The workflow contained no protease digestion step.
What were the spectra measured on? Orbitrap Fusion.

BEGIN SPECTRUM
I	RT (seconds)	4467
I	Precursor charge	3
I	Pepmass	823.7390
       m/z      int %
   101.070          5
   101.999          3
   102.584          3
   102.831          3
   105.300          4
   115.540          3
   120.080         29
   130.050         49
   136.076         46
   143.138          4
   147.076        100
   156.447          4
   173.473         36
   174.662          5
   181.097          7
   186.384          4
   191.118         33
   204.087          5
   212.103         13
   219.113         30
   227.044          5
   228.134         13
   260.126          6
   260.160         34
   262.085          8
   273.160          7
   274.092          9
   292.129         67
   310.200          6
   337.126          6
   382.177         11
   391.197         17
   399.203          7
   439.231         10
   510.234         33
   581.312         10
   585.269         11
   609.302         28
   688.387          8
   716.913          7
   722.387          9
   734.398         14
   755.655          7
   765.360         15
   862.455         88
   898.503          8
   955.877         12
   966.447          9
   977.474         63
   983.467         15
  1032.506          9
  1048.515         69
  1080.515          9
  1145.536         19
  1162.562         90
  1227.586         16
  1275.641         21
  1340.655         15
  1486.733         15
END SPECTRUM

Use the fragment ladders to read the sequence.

Precursor neutral mass is 2468.195 Da (m/z 823.7390, charge state 3+).

y series, C-terminal end first, starting from the mass of water plus a proton (19.018):
y1 147.076: +128.058 = Q
y2 260.160: +113.084 = L/I
y? 734.398: +474.238 = residues left unassigned
y? 862.455: +128.057 = Q
y? 977.474: +115.019 = D
y? 1048.515: +71.041 = A
y? 1162.562: +114.047 = N
y? 1275.641: +113.079 = L/I
y? 1486.733: +211.092 = a gap, perhaps N + P
Delta (MH+ - last y): 982.47 = residues left unassigned

b ladder, starting at 1.007 for a proton, read from the N-terminus:
b2 219.113: +218.106 = a gap, perhaps A + F
b3 382.177: +163.064 = Y
b4 510.234: +128.057 = Q
b5 609.302: +99.068 = V
b6 722.387: +113.085 = L/I
b8 983.467: +261.080 = a gap, perhaps M(+15.99) + N
b9 1080.515: +97.048 = P

Across the two ladders, b 1080.515 to the complement of y 1275.641: 114.05 = N

So far the sequence reads [gap 218.106]YQVL[gap 261.080]PNLNADQ[gap 474.238]LQ, with masses in place of the unread parts. L = Leu or Ile.

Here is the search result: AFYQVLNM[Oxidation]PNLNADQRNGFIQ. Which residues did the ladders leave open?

Gap 218.106 -> AF (218.106)
Gap 261.080 -> NM[Oxidation] (261.078)
Gap 474.238 -> RNGF (474.234)
Total: 2468.191 Da calculated, 2468.195 Da from the precursor.

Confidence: confident, 99%
Assignments: y1 147.076; y10 1162.562; y7 862.455; y9 1048.515; int. YQ 292.129; y8 977.474; y1-NH3 130.050; Y immonium 136.076; y2 260.160; a2 191.118; b4 510.234; b2 219.113; F immonium 120.080; b5 609.302; y11 1275.641; y10-NH3 1145.536; int. YQV 391.197; y13 1486.733; b8 983.467; y6 734.398; int. PN 212.103; int. QV 228.134; b3 382.177; int. PNLN 439.231; b6 722.387; b9 1080.515; b8-NH3 966.447; int. NM[Oxidation] 262.085; Q immonium 101.070